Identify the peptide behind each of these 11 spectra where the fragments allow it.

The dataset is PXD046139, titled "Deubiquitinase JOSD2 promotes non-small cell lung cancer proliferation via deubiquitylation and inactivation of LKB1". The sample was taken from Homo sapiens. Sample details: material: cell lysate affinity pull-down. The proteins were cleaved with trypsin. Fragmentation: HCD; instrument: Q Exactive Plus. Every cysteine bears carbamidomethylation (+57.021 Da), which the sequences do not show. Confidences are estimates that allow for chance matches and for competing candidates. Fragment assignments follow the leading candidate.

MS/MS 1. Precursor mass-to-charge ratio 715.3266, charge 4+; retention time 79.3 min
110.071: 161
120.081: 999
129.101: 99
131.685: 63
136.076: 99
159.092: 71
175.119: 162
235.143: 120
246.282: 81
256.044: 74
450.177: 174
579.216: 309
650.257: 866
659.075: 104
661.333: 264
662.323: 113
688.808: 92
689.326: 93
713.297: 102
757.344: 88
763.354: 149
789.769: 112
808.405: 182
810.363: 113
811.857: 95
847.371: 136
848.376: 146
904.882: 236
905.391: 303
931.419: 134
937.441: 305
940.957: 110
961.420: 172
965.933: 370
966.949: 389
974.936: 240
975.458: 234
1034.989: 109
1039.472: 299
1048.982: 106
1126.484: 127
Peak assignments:
m/z 110.071: imm. H
m/z 120.081: imm. F
m/z 175.119: y(1)
m/z 450.177: y(3)
m/z 579.216: y(4)
m/z 650.257: y(5)
m/z 661.333: b(5)
m/z 688.808: y(11)++
m/z 763.354: y(6)
m/z 808.405: b(6)
m/z 810.363: b(13)++
m/z 811.857: y(13)++
m/z 847.371: y(14)++
m/z 904.882: y(15)++
m/z 905.391: y(15)++ isotope
m/z 931.419: b(15)++
m/z 937.441: b(7)
m/z 961.420: y(16)++
m/z 965.933: b(16)-H2O++
m/z 974.936: b(16)++
m/z 1039.472: b(17)-H2O++
m/z 1126.484: y(9)
Peptide call: ERDLFFELDAMDHLESFIAECDR
Conf.: 0.99
Other possibilities: none found
Chemical formula: C124H184N32O42S2
Mass error: +3.0 ppm
Explained intensity: 72%
Backbone bonds with an ion: 16 of 22

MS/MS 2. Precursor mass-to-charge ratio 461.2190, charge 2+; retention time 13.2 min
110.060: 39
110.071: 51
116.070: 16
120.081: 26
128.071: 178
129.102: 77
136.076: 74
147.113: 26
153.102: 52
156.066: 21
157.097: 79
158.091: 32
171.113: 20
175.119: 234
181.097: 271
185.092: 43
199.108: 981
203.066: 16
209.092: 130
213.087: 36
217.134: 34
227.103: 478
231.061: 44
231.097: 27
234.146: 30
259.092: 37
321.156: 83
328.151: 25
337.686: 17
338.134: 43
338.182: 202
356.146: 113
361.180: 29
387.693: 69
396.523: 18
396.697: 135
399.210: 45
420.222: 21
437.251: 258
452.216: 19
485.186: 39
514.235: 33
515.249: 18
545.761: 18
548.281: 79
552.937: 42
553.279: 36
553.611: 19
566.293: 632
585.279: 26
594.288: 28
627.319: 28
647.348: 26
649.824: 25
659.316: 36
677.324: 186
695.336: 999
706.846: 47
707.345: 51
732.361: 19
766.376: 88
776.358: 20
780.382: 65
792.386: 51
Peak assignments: no ion series assigned
Peptide call: unidentified

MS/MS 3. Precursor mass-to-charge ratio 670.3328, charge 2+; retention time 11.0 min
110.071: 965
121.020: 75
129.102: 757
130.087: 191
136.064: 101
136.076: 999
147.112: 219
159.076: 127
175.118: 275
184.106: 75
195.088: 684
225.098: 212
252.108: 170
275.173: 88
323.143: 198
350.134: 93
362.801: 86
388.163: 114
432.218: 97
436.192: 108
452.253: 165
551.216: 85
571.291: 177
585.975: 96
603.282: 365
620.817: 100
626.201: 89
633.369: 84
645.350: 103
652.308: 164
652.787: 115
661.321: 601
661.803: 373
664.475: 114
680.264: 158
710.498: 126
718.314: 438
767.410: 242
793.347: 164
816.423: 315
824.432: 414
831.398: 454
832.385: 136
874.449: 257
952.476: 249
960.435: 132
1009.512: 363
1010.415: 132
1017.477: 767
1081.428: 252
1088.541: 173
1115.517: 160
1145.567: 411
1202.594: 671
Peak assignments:
m/z 110.071: imm. H
m/z 175.118: y(1)
m/z 195.088: b(2)
m/z 252.108: b(3)
m/z 323.143: b(4)
m/z 661.321: p-H2O++
m/z 661.803: p-NH3++
m/z 816.423: y(7)
m/z 1088.541: y(11)
m/z 1145.567: y(12)
m/z 1202.594: y(13)
Peptide call: HGGAGGSPSVTWAR
Conf.: 0.70
Other possibilities: none found

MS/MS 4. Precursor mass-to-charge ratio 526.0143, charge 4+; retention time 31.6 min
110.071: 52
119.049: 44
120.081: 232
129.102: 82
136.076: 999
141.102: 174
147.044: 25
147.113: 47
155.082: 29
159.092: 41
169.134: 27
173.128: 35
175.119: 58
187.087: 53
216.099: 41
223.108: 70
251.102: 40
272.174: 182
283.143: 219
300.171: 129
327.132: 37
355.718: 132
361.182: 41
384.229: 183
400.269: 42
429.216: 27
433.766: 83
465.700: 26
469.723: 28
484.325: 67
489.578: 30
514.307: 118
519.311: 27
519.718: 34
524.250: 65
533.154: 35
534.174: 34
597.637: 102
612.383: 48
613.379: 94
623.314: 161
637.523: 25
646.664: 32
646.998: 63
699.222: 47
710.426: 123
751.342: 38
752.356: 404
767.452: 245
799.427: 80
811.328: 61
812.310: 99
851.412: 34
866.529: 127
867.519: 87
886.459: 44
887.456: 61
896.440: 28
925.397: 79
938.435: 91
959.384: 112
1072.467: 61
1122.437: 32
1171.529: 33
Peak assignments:
m/z 175.119: y(1)
m/z 355.718: b(7)++
m/z 384.229: b(8)++
m/z 433.766: b(9)++
m/z 710.426: b(7)
m/z 767.452: b(8)
m/z 866.529: b(9)
Peptide call: KSARPAVGVGDTGMEDANAVR
Conf.: 0.50
Other possibilities: none found

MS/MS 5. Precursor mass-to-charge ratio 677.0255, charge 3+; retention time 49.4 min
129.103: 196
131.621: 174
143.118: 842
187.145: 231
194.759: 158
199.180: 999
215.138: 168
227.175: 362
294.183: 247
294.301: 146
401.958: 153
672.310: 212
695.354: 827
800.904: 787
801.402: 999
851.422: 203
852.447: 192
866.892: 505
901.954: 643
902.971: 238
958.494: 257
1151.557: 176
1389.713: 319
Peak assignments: no ion series assigned
Peptide call: unknown

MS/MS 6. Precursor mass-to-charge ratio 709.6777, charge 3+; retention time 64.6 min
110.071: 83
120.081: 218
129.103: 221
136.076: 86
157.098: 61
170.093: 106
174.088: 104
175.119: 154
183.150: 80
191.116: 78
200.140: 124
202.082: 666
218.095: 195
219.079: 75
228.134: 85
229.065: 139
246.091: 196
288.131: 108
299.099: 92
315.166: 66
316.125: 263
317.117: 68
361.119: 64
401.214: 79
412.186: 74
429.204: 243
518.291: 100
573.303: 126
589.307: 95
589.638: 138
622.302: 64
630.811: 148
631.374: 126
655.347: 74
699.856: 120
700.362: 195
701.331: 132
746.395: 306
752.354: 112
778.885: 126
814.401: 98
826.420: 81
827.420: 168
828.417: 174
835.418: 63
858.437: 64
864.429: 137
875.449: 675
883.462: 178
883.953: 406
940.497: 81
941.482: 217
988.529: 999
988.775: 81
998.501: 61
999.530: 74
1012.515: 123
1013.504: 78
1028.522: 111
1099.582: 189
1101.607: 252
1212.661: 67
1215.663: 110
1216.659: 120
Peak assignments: no ion series assigned
Peptide call: no confident match

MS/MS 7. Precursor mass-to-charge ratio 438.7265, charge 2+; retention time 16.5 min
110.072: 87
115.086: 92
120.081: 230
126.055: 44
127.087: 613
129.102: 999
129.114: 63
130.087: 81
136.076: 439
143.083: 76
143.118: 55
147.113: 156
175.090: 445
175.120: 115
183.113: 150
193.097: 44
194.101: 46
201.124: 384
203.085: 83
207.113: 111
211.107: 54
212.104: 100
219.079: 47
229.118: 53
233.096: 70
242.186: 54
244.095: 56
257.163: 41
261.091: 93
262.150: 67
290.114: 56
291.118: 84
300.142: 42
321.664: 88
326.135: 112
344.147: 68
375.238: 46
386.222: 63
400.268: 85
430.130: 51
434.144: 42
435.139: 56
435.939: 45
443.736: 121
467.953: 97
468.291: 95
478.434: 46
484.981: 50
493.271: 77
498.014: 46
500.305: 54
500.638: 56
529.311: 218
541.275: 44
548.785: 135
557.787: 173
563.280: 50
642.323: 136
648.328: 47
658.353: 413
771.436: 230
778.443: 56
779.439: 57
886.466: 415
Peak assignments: no ion series assigned
Peptide call: unknown

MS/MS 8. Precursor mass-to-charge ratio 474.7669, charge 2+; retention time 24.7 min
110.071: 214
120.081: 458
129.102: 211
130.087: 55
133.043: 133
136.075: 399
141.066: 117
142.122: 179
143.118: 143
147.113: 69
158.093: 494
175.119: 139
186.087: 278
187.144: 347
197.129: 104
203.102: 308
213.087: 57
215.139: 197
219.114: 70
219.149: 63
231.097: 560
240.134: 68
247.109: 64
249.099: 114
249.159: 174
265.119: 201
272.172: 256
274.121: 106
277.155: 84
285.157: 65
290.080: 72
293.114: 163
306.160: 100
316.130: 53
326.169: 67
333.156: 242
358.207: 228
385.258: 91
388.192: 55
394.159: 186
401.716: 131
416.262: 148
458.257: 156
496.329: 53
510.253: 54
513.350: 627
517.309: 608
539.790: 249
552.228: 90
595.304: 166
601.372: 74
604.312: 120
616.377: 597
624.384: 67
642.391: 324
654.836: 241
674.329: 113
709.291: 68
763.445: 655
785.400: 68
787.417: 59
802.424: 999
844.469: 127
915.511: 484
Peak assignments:
m/z 120.081: imm. F
m/z 158.093: a(2)
m/z 175.119: y(1)
m/z 186.087: b(2)
m/z 316.130: b(3)-NH3
m/z 333.156: b(3)
m/z 416.262: y(4)
m/z 517.309: y(5)
m/z 616.377: y(6)
m/z 763.445: y(7)
Peptide call: NAFVTGIAR
Conf.: 0.85
Other possibilities: none found
Chemical formula: C42H69N13O12
Mass error: +0.4 ppm
Explained intensity: 28%
Backbone bonds with an ion: 5 of 8

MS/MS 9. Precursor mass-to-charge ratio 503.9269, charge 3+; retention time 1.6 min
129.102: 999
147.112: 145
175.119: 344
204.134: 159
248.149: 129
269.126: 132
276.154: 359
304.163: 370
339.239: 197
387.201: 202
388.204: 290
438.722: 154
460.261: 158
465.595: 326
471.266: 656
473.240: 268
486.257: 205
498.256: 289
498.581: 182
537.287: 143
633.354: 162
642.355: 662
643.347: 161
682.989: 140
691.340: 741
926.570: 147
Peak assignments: no ion series assigned
Peptide call: none found

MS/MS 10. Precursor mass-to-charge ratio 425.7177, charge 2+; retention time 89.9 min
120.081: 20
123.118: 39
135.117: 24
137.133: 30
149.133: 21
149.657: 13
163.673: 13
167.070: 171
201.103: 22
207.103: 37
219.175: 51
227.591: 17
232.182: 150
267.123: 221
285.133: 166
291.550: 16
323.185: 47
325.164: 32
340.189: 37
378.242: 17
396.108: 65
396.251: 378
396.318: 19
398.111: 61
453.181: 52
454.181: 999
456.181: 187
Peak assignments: no ion series assigned
Peptide call: unidentified

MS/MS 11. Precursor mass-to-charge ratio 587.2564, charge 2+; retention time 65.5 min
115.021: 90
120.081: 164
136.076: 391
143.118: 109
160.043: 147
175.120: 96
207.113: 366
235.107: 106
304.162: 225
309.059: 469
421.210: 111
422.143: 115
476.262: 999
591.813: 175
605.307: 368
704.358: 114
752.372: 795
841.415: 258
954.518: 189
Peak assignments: no ion series assigned
Peptide call: no reliable match